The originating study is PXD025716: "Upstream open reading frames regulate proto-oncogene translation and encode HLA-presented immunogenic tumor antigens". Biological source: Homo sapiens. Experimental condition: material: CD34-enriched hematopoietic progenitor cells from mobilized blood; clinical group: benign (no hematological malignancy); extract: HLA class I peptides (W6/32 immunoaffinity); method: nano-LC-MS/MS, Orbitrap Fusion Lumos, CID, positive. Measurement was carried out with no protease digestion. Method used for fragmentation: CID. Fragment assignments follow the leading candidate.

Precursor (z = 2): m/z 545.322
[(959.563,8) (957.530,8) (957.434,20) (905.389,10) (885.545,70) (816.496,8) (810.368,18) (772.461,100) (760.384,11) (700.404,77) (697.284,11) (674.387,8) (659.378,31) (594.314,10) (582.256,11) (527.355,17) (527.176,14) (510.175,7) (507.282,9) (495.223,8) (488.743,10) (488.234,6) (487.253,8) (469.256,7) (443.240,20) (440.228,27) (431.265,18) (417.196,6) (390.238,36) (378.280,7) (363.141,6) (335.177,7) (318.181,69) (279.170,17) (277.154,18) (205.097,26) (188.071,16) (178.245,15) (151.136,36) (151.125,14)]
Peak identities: y1 (205.097) | b2 (277.154) | y2 (318.181) | b3 (390.238) | y3 (431.265) | b6 (659.378) | y6 (700.404) | b7 (772.461) | b8 (885.545)
Proposed sequence: IYIPTAILW [0.99]
Mods: none | Molecular formula: C56H84N10O12 | Intensity explained: 54% | Bond coverage: 5 of 8 | Organism: Homo sapiens | Observed mass: 1088.629 Da | Residues whose order the peaks leave open: I1-Y2, P4-A6